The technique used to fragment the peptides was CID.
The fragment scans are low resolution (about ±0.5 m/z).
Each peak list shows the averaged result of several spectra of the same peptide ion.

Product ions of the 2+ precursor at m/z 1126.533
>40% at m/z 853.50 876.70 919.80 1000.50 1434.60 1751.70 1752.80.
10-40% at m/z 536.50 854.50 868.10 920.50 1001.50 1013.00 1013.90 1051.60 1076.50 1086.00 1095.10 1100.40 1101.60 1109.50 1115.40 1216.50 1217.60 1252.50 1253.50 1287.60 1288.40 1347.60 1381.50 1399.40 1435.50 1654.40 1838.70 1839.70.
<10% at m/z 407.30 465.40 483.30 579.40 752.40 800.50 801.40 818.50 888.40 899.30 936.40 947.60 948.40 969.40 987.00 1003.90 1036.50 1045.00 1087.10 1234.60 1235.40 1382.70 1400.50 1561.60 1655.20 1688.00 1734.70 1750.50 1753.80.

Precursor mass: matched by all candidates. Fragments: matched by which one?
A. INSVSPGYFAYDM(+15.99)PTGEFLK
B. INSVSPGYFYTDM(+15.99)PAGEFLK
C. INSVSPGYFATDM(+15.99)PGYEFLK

C; INSVSPGYFATDM(+15.99)PGYEFLK.

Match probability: 99%
Ion assignments:
407.30	y3
536.50	y4
853.50	y7
1000.50	y8
1115.40	y9
1216.50	y10
1287.60	y11
1434.60	y12
1751.70	y15
876.70	y15++
1838.70	y16
919.80	y16++
969.40	y17++
1013.00	y18++
818.50	b8
1036.50	b10
1252.50	b12
1399.40	b13
1734.70	y15-NH3
1003.90	y18-H2O++
483.30	b5-H2O
800.50	b8-H2O
947.60	b9-H2O
1234.60	b12-H2O
1381.50	b13-H2O
1109.50	a11
854.50	y7 isotope
1001.50	y8 isotope
1217.60	y10 isotope
1253.50	b12 isotope
1288.40	y11 isotope
1382.70	b13-H2O isotope
1400.50	b13 isotope
1435.50	y12 isotope
1752.80	y15 isotope
1839.70	y16 isotope